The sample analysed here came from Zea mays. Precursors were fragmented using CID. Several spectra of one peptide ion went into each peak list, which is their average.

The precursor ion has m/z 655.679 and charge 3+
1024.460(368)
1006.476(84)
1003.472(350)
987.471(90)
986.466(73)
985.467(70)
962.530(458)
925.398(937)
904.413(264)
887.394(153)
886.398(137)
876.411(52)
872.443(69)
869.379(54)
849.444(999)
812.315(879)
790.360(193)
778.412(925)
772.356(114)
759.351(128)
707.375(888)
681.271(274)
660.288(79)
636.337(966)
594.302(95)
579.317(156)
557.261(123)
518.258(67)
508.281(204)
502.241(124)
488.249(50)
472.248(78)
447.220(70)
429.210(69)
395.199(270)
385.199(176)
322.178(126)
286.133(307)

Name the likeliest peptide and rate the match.
LMTTAANSNVLAAAGALGYR
Confidence: firm, 99%
Competing matches: -

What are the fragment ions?
ion	m/z
y3	395.199
b4-H2O	429.210
b4	447.220
y4	508.281
b5	518.258
y5	579.317
y6	636.337
y7	707.375
b8-H2O	772.356
y8	778.412
b8	790.360
y9	849.444
a9	876.411
b9-H2O	886.398
b9-H2O isotope	887.394
b9	904.413
y10	962.530
b10-H2O	985.467
b10-H2O isotope	986.466
b10-H2O 2nd isotope	987.471
b10	1003.472

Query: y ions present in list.
y3, y4, y5, y6, y7, y8, y9 and y10.

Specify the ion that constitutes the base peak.
mz=849.444; ion=y9; description=the last 9 residues (AAAGALGYR), charge 1+